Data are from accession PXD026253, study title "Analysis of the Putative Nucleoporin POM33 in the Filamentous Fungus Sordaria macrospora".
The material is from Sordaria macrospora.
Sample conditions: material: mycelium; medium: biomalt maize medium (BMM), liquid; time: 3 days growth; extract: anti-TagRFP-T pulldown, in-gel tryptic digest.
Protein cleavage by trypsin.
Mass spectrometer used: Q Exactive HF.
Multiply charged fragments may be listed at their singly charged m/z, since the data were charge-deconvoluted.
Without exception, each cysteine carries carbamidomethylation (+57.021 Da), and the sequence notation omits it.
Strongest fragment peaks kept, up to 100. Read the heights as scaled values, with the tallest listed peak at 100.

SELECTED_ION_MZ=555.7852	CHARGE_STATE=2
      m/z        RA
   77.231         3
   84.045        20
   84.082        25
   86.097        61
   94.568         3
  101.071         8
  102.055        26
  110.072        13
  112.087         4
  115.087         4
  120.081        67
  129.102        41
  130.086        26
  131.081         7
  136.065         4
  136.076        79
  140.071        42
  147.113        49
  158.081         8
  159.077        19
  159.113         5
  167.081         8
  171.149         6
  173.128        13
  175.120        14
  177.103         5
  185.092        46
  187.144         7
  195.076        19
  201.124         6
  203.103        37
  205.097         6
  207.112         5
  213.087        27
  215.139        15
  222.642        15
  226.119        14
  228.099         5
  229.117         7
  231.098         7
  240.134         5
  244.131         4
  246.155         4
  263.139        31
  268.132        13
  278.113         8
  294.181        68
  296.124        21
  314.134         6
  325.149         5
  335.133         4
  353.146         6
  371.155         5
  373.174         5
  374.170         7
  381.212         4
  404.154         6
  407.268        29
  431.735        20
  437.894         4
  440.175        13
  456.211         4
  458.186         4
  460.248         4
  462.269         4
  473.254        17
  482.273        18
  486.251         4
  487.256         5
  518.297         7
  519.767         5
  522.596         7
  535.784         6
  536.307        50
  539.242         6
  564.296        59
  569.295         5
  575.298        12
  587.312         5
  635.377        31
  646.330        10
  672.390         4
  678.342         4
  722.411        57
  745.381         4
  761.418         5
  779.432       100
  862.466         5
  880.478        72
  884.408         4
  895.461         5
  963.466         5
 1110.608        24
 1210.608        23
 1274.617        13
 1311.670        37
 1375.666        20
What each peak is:
ion	m/z
y_1+ +K	147.113
y_2+ +F	294.181
y_3+ +L	407.268
y_4+ +E	536.307
y_5+ +V	635.377
y_6+ +S	722.411
y_7+ +G	779.432
y_8+ +T	880.478
b_2+ +ET	231.098
y_1-H2O+	129.102
y_1-NH3+	130.086
y_4-H2O+	518.297
y_7-H2O+	761.418
y_7-H2O++	381.212
y_8-H2O+	862.466
y_8-H2O++	431.735
b_2-H2O+	213.087
b_3-H2O+	314.134
b_4-H2O+	371.155
b_5-H2O+	458.186
a_1+	102.055
a_2+	203.103
TG-CO internal	131.081
TG internal	159.077
VE-CO internal	201.124
GSV-H2O internal	226.119
VE internal	229.117
GSV internal	244.131
GSVE internal	373.174
imm E-H2O	84.045
imm K-NH3	84.082
imm L/I	86.097
imm F	120.081
Peptide matches:
#1 ETTGSVELFK [99%]
PTMs: none; Precursor error: -4.1 ppm; Explained intensity: 54%; Backbone bonds with an ion: 8 of 9; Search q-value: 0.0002; Source protein: Argininosuccinate synthase (SMACR_05724, A0A8S9A3T6); Protein positions: 246-255; Observed mass: 1109.556 Da